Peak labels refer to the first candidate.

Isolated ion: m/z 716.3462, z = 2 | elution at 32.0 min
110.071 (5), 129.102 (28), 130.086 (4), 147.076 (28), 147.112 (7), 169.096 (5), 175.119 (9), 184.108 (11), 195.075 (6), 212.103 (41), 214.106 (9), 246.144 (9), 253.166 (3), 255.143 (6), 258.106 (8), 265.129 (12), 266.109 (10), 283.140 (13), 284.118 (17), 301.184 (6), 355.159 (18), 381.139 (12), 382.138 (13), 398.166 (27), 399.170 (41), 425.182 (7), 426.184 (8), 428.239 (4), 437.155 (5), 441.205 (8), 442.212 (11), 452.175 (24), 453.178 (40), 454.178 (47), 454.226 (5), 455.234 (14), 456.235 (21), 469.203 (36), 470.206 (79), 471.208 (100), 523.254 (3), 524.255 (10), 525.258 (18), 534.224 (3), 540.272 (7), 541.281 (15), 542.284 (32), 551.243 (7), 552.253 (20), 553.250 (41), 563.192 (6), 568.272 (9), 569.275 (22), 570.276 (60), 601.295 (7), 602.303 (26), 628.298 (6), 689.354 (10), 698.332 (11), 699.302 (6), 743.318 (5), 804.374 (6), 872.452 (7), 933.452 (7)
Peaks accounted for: none
Possible peptides: no peptide assigned

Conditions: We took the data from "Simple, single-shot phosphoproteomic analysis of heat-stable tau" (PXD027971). Organisms in this study: Macaca mulatta and Rattus norvegicus. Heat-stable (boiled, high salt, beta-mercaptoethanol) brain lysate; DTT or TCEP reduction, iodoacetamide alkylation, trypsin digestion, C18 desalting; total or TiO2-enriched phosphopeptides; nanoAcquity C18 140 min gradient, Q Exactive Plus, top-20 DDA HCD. The sample: material: dorsolateral prefrontal cortex; time: 25.3 years of age; age group: aged; extract: heat-stable fraction, total lysate (unenriched). The peptides result from digestion with trypsin.